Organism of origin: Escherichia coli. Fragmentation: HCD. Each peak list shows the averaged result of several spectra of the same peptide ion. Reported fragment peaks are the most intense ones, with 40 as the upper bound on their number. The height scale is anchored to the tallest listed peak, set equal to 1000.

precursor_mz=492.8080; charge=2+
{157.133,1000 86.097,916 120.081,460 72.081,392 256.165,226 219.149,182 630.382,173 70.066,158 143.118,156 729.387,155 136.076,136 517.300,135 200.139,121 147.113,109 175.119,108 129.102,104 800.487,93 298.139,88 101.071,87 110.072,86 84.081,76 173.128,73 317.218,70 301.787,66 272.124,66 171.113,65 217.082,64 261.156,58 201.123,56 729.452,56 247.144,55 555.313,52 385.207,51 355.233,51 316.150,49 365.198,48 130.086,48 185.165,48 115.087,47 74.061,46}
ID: ALAVIAEAVK [secure]
PTMs: none
Molecular formula: C45H81N11O13
Calculated mass: 983.6015 Da
From protein: Enolase (eno, P0A6P9)
Residues: 222-231
Species: Escherichia coli
Ion assignments: {"imm(V)": 72.08, "imm(K-NH3)": 84.08, "imm(L/I)": 86.10, "y1-H2O": 129.10, "y1-NH3": 130.09, "internal-AV-CO": 143.12, "y1": 147.11, "a2": 157.13, "internal-AV": 171.11, "b3": 256.17, "internal-AEA": 272.12, "y3": 317.22, "b4": 355.23, "internal-IAEA": 385.21, "y5": 517.30, "y6": 630.38, "y7": 729.45, "y8": 800.49}